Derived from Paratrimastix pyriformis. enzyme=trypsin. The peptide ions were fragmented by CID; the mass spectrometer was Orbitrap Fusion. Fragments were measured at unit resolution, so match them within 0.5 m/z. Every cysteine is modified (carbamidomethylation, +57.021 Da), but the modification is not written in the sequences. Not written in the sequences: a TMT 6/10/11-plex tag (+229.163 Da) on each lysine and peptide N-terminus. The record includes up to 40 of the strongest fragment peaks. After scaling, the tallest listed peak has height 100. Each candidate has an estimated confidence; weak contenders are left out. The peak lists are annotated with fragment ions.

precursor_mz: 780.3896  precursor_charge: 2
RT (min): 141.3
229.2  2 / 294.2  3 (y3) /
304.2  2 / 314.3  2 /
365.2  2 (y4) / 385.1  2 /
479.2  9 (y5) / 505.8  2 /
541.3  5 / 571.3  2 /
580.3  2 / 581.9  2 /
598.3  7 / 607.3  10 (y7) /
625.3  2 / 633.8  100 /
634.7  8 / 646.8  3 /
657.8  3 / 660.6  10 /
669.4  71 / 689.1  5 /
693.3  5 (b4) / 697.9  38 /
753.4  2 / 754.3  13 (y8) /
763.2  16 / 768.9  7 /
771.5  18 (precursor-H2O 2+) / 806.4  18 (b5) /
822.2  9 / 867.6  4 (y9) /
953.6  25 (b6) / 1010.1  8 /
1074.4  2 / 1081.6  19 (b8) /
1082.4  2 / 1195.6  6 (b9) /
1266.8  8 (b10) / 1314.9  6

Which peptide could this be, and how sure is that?
- GQDYLFGANAAGF: 99%